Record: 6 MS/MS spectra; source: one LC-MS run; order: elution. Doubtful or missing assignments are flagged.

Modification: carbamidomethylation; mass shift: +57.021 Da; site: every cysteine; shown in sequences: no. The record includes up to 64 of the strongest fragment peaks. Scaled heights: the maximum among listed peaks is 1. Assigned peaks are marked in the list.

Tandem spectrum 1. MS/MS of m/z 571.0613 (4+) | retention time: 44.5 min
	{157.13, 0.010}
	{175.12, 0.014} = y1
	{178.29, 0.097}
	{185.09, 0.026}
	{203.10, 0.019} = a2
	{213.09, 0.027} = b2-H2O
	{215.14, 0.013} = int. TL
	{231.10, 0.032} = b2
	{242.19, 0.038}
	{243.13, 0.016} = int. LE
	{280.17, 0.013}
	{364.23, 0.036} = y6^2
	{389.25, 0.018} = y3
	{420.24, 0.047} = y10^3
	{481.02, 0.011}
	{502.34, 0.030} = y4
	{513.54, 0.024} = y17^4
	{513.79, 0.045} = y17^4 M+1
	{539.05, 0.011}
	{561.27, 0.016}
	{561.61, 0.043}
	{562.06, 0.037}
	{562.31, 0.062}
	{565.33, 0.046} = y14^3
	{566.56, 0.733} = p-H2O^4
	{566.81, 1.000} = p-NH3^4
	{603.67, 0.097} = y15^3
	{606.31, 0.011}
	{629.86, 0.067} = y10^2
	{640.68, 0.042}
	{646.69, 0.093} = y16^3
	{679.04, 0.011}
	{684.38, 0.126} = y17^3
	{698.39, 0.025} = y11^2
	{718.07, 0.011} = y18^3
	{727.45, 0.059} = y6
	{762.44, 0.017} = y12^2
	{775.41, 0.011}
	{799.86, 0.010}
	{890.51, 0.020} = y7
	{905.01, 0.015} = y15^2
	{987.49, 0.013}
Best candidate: ETLEDAVKHPE[Methyl]KYPQLTIR [80%] or ETLEDAVKHPEK[Methyl]YPQLTIR [10%]
Same sequence; the site is what is uncertain.
Organism: Escherichia coli
Observed mass: 2280.216 Da

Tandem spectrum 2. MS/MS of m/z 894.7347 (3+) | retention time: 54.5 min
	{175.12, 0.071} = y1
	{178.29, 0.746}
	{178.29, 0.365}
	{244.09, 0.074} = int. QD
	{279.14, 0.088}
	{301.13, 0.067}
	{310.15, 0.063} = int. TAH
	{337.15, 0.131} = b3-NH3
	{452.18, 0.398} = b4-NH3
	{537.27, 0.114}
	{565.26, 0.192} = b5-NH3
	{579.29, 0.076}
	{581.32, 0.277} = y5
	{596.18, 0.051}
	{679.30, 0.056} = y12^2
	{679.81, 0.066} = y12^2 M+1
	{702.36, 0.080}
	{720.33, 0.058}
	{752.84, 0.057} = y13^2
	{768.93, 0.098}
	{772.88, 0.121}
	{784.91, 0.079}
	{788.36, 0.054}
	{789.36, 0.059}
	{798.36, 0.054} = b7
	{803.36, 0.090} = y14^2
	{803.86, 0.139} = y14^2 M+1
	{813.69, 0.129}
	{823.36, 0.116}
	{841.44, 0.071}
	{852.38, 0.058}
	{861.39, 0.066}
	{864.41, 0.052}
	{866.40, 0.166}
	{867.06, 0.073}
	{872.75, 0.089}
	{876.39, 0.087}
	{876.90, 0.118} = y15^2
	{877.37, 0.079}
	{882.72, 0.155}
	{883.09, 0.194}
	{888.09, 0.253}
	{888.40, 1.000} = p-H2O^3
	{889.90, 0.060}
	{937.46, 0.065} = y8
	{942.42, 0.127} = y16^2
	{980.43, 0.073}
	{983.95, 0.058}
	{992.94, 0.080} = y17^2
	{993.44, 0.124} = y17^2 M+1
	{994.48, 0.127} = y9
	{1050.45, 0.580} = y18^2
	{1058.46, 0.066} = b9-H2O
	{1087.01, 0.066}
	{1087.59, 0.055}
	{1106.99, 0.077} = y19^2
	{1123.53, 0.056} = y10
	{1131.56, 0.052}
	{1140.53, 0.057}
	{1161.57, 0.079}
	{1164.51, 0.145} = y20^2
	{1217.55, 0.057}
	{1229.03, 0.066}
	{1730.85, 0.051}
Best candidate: QPQDIDTMFTFSM[Oxidation]EGNNQPTAHR via the M+1 peak [99%]
PTMs: oxidation on M13
Share of listed intensity explained: 49%
Organism: Escherichia coli
Observed mass: 2681.182 Da (M+1 peak)
Order taken from the database: Q1-Q3, S12-M13, N16-Q18, P19-H22

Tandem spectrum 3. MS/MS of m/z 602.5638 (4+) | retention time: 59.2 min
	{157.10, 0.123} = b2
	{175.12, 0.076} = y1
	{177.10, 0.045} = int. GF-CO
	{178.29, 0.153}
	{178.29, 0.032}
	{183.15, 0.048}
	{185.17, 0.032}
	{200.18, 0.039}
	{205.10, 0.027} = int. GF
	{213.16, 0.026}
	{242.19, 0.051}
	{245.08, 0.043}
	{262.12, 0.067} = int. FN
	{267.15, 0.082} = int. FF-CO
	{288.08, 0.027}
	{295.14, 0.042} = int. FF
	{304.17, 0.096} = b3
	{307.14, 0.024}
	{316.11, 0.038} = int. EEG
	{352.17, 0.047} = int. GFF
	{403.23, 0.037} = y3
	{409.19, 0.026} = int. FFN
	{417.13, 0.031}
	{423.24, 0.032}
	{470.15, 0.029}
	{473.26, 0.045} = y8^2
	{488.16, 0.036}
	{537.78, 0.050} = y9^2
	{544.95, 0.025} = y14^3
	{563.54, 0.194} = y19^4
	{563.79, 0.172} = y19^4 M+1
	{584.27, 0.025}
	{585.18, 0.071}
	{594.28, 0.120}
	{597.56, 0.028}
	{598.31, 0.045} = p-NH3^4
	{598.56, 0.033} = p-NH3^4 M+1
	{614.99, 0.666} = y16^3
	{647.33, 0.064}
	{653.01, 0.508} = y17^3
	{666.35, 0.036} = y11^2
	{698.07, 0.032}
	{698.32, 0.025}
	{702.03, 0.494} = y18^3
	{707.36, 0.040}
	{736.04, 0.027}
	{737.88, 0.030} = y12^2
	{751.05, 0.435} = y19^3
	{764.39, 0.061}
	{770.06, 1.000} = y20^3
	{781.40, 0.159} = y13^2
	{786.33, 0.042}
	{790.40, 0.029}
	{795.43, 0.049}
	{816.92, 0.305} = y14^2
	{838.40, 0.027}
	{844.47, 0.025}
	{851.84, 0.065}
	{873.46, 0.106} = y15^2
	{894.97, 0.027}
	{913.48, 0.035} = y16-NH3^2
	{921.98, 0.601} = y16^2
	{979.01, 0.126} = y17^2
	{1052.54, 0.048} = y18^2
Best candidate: VGFFNPIASE[Methyl]KEEGTRLDLDR [80%] or VGFFNPIASEKE[Methyl]EGTRLDLDR [10%]
Same sequence; the site is what is uncertain.
Organism: Escherichia coli
Observed mass: 2406.226 Da

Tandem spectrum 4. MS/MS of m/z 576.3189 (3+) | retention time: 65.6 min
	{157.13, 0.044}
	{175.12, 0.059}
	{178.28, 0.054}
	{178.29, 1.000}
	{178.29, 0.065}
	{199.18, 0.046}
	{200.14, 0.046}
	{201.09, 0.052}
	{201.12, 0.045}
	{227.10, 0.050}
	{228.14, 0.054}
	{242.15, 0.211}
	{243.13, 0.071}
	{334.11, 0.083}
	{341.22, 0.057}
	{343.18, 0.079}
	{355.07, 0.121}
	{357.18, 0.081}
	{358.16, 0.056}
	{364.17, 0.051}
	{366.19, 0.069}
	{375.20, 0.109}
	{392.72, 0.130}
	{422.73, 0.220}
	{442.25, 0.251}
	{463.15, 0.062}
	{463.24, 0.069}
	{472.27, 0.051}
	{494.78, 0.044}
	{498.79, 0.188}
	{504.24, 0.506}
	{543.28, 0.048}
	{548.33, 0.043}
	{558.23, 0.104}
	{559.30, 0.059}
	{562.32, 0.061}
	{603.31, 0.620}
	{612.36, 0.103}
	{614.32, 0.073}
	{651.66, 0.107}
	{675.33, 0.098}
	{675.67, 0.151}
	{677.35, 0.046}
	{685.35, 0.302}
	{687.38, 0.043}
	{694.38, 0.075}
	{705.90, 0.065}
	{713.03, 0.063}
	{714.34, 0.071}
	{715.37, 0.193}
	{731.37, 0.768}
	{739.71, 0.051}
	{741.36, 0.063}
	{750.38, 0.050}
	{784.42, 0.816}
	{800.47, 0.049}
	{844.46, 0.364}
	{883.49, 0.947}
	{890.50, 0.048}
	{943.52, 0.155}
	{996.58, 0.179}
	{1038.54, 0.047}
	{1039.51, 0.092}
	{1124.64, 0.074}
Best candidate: unassigned
Observed mass: 1725.935 Da

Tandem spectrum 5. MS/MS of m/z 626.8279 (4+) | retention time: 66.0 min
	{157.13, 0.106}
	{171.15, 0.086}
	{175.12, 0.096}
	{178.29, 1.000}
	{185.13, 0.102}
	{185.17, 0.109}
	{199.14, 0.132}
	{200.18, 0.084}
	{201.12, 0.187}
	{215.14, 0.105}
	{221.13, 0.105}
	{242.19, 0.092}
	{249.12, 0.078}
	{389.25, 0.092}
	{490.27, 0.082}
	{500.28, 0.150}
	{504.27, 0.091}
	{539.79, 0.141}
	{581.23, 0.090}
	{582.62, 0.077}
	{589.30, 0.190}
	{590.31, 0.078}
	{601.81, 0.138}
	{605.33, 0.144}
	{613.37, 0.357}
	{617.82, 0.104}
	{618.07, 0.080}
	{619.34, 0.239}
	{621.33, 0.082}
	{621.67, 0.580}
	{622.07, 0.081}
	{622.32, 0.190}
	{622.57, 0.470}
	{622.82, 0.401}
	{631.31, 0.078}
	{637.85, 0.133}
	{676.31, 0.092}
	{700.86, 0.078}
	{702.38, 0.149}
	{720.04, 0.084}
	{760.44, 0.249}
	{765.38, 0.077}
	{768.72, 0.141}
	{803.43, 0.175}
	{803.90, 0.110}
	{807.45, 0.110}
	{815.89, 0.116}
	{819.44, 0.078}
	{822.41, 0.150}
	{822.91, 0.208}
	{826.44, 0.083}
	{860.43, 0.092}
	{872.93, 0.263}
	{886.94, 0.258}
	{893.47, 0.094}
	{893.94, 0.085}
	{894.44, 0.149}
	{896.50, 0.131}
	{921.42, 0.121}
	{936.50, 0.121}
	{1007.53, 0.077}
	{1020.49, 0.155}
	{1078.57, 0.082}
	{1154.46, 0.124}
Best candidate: no reliable match
Observed mass: 2503.282 Da

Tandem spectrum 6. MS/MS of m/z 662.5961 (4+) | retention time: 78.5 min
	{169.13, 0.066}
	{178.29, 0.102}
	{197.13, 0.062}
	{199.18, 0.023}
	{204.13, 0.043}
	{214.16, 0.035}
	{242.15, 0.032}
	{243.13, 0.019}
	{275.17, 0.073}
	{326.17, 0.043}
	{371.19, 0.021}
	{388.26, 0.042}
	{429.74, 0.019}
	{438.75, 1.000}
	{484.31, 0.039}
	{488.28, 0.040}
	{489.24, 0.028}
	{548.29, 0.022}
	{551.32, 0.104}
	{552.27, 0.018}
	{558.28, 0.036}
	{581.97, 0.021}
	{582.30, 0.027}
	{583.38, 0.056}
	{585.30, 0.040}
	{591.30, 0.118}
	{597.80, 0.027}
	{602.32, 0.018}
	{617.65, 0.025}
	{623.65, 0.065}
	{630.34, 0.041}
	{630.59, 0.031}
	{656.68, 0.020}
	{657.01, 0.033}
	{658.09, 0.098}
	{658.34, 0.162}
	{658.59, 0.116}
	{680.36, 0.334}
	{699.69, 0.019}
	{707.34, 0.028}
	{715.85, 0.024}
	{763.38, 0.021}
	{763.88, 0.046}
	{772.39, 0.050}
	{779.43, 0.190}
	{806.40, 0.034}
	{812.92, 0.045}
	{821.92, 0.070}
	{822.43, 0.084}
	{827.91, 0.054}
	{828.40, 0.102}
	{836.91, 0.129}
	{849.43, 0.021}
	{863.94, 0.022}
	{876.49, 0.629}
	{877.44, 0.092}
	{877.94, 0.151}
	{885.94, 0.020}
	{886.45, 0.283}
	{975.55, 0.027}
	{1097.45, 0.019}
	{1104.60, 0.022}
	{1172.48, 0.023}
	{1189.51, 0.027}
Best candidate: unidentified
Observed mass: 2646.355 Da

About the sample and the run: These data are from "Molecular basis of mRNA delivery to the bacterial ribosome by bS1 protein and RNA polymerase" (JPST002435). Source organism: Escherichia coli. Experimental condition: fraction: peptide SEC fraction 8. Digestion of the proteins employed trypsin. MS instrument: Orbitrap Fusion Lumos | fragmentation: HCD.